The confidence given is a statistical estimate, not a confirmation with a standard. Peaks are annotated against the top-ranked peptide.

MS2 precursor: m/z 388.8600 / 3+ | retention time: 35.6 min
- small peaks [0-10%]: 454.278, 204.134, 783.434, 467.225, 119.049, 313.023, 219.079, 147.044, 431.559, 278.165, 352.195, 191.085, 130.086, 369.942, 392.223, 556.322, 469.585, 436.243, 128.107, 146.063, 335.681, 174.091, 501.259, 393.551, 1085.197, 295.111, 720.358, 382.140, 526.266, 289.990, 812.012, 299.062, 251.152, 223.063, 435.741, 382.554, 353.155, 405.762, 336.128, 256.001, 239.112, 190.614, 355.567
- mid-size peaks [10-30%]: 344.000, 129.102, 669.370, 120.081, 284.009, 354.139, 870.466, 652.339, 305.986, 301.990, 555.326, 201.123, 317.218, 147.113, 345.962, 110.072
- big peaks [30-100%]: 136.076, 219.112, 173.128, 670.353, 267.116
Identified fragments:
* 147.113 = y1 +K
* 204.134 = y2 +G
* 317.218 = y3 +L
* 454.278 = y4 +H
* 555.326 = y5 +T
* 278.165 = y5^2+
* 670.353 = y6 +N[+0.9840]
* 335.681 = y6^2+
* 783.434 = y7 +I
* 392.223 = y7^2+
* 870.466 = y8 +S
* 435.741 = y8^2+
* 501.259 = y9^2+ +M
* 295.111 = b2 +YM
* 382.140 = b3 +S
* 129.102 = y1-H2O
* 130.086 = y1-NH3
* 652.339 = y6-H2O
* 267.116 = a2
* 173.128 = int SI-CO
* 191.085 = int MS-CO
* 201.123 = int SI
* 219.079 = int MS
* 239.112 = int TH
* 251.152 = int HL
* 336.128 = int N[+0.9840]TH-H2O
* 352.195 = int THL
* 354.139 = int N[+0.9840]TH
* 467.225 = int IN[+0.9840]TH
* 110.072 = immonium H
* 136.076 = immonium Y
Proposed peptides:
1. YMSIN[+0.9840]THLGK (99%)
Mods: deamidation on N5 | Formula: C51H81N13O16S | Monoisotopic mass: 1163.5645 Da | Cleavages seen: 9 of 9 | Order not fixed by the main ion series: none

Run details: The biological source of the sample is Homo sapiens. Digested with trypsin. Fragmentation type: HCD.